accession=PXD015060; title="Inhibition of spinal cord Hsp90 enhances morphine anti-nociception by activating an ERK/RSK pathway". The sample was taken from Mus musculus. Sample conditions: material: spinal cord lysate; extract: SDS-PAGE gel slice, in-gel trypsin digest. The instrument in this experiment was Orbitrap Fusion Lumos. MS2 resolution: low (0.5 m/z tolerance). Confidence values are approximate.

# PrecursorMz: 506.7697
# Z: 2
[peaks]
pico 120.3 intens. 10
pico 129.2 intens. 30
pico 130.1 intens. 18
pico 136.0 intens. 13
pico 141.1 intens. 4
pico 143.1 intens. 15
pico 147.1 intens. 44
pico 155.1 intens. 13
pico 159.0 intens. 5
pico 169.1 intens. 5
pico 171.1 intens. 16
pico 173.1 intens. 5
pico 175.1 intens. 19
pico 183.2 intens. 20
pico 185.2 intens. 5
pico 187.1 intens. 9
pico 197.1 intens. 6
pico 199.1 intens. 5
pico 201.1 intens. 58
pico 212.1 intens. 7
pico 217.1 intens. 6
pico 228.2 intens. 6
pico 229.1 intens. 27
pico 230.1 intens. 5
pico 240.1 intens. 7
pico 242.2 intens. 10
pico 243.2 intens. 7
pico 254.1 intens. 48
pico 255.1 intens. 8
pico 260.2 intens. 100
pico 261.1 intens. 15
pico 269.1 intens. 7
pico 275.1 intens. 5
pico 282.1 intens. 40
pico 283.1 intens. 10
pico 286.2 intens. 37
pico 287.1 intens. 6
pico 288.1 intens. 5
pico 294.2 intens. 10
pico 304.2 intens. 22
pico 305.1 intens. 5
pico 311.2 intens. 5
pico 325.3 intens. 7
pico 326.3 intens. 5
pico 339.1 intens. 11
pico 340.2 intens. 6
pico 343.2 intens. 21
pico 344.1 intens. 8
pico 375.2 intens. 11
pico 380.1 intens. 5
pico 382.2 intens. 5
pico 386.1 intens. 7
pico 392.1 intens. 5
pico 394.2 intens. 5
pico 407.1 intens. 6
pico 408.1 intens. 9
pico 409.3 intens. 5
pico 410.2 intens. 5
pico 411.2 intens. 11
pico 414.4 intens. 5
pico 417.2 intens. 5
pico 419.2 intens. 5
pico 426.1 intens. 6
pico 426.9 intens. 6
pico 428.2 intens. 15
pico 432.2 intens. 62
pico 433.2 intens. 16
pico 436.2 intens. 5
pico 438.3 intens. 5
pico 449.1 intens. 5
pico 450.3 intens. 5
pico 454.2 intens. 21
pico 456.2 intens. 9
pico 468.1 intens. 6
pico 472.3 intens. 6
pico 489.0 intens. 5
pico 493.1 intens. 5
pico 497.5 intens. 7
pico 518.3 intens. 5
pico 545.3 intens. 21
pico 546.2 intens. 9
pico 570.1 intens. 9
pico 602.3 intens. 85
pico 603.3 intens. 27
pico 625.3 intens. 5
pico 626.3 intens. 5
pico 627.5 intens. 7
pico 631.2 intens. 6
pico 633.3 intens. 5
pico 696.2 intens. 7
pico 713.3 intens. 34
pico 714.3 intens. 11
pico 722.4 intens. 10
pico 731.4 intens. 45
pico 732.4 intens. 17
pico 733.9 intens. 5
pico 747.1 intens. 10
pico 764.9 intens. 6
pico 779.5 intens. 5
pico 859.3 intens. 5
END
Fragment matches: 147.1 y1, 260.2 y2, 375.2 y3, 432.2 y4, 545.3 y5, 602.3 y6, 731.4 y7, 183.2 b2, 282.1 b3, 411.2 b4, 129.2 y1-H2O, 242.2 y2-H2O, 394.2 b4-NH3, 155.1 a2, 254.1 a3, 433.2 y4 M+1, 546.2 y5 M+1, 603.3 y6 M+1, 732.4 y7 M+1
ID: (-nh3)-QAVEGLGDLK (99%)
Modifications: ammonia loss on the N-terminus
Chemical formula: C44H73N11O16
Monoisotopic mass: 1011.5237 Da
Share of listed intensity explained: 45%
Bonds covered: 8 of 9
From protein: Histidine--tRNA ligase, cytoplasmic (Hars1, Q61035)
Residues: 294-303
Organism: Mus musculus
Observed mass: 1011.525 Da
Order not shown by the fragments: Q1-A2